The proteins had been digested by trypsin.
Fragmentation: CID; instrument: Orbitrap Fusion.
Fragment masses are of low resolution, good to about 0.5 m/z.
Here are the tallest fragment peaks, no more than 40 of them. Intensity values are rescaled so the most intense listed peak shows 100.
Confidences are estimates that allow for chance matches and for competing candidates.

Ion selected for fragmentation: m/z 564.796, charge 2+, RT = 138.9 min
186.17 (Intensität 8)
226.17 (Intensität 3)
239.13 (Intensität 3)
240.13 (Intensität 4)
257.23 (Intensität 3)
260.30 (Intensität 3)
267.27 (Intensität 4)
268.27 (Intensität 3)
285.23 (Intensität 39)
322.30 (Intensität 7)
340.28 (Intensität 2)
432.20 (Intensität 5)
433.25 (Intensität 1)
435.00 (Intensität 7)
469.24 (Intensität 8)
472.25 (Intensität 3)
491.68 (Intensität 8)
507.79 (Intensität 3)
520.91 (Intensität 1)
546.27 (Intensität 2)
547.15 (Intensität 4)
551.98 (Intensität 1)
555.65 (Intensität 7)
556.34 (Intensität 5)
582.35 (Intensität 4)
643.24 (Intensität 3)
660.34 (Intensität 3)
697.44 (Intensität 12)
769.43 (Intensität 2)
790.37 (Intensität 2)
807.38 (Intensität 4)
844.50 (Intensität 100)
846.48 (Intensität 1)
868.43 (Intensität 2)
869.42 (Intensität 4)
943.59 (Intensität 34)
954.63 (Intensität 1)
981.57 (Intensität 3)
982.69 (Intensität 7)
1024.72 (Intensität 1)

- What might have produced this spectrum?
  NAVFDLFFR
How sure: 99%

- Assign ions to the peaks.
  186.17 b2, 257.23 a3, 267.27 b3-H2O, 285.23 b3, 322.30 y2, 432.20 b4, 433.25 b4 isotope, 469.24 y3, 472.25 y7^2, 507.79 y8^2, 547.15 b5, 582.35 y4, 643.24 b6-NH3, 660.34 b6, 697.44 y5, 790.37 b7-NH3, 807.38 b7, 844.50 y6, 943.59 y7

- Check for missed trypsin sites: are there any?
  The peptide contains none.